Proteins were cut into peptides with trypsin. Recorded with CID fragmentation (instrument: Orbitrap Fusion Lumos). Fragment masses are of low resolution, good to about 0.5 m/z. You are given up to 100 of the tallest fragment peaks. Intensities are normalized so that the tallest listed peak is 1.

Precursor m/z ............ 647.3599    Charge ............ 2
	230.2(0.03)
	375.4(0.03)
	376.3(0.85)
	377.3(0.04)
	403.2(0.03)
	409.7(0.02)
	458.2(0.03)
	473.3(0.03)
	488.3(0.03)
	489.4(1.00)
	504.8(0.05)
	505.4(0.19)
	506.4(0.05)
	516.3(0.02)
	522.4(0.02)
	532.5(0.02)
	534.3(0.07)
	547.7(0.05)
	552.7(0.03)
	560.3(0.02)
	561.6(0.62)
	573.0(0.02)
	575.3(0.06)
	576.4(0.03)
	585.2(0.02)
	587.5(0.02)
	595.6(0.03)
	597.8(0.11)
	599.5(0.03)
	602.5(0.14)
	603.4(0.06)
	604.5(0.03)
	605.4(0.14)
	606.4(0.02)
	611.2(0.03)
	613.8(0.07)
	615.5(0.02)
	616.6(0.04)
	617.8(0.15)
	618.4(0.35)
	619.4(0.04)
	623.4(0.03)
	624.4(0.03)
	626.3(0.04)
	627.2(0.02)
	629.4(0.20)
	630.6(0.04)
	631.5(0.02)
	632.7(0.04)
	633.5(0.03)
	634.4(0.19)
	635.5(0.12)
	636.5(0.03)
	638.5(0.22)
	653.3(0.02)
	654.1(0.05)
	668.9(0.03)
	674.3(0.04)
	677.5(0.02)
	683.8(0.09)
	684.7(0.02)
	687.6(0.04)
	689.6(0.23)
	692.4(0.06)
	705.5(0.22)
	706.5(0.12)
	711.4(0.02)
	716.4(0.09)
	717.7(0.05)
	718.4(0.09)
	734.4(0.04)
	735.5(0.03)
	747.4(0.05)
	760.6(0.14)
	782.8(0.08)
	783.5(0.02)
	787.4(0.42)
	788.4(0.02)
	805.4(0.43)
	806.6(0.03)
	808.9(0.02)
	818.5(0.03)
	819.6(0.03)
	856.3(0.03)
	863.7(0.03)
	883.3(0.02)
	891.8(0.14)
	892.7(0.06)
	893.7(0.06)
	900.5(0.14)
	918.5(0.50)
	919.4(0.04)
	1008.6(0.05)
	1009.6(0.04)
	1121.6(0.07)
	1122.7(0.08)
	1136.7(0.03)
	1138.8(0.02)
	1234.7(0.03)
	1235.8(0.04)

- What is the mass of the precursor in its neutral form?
  1292.705 Da. Working: subtract the proton mass 1.00728 from the m/z, then multiply by 2.

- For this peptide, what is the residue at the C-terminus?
  K, that is, lysine.

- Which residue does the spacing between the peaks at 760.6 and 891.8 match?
  Taking the difference yields 131.2, in agreement with methionine (M), residue mass 131.0.

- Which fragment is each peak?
  376.3	y1 +K[+229.1629]
489.4	y2 +L
602.5	y3 +L
689.6	y4 +S
760.6	y5 +A
891.8	y6 +M
403.2	b4
534.3	b5 +M
605.4	b6 +A
692.4	b7 +S
805.4	b8 +L
918.5	b9 +L
516.3	b5-18
674.3	b7-18
787.4	b8-18
900.5	b9-18
638.5	precursor-18^2
377.3	y1+i
603.4	y3+i
606.4	b6+i
788.4	b8-18+i
806.6	b8+i
892.7	y6+i
919.4	b9+i

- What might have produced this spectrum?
  AAEMMASLLK[+229.1629]
Est. probability: 99%

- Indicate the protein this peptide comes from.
  Kinesin-1 heavy chain (KIF5B, P33176), residues 551 to 560.

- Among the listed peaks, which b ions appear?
  b4, b5, b6, b7, b8 and b9.

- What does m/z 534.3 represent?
  That peak, m/z 534.3, is b5: the first 5 residues (AAEMM), charge 1+.

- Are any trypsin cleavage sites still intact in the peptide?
  Zero missed sites.